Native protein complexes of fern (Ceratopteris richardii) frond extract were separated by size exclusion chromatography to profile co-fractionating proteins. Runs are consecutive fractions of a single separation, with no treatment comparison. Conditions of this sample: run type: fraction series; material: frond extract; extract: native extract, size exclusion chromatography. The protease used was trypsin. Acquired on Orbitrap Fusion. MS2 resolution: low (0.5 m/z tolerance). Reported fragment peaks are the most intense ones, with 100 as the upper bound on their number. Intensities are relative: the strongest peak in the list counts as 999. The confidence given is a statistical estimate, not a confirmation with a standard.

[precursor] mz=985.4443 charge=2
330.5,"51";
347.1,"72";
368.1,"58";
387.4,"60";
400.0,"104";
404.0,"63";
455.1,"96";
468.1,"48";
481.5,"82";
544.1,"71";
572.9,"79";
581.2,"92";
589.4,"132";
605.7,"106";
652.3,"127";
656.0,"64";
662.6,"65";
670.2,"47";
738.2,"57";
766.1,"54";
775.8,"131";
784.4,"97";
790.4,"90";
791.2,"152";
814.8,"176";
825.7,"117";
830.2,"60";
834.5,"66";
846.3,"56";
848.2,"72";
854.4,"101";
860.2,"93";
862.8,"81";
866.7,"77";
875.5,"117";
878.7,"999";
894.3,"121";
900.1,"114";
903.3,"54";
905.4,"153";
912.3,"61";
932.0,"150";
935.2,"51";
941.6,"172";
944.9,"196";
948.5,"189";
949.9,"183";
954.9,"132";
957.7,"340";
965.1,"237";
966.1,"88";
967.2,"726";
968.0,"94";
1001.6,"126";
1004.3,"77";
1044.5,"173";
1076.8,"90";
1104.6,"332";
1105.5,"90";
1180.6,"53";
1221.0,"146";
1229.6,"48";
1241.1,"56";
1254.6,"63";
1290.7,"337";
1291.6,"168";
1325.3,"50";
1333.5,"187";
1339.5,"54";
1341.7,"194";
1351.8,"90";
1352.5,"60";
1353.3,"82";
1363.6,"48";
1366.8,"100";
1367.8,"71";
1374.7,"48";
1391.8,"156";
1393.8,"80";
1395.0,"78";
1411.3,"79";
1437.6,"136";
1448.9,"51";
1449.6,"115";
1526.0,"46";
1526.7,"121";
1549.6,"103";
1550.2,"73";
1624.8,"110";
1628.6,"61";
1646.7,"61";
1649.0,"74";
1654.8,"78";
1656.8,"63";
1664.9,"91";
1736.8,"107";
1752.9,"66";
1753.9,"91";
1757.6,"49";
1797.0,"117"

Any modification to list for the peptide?
Yes. Reportable: oxidation on M2.

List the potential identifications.
SM(+15.99)ADTGTSVSNLDAAEWAK
Certainty: near certain, 99%

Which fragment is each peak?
[(790.4, "y7"), (1104.6, "y10"), (1290.7, "y12"), (1391.8, "y13"), (1448.9, "y14"), (1664.9, "y16"), (1180.6, "b12"), (1366.8, "b14"), (1437.6, "b15"), (1752.9, "b17"), (387.4, "y3-NH3"), (1374.7, "y13-NH3"), (1646.7, "y16-H2O"), (652.3, "a7"), (1549.6, "y15 or b16-NH3"), (1105.5, "y10 M+1"), (1291.6, "y12 M+1"), (1367.8, "b14 M+1")]

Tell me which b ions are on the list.
b12, b14, b15 and b17.

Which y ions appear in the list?
y7, y10, y12, y13, y14 and y16.

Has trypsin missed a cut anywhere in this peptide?
No, none.

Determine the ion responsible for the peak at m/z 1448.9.
The signal at m/z 1448.9 is annotated y14: the last 14 residues (GTSVSNLDAAEWAK), charge 1+.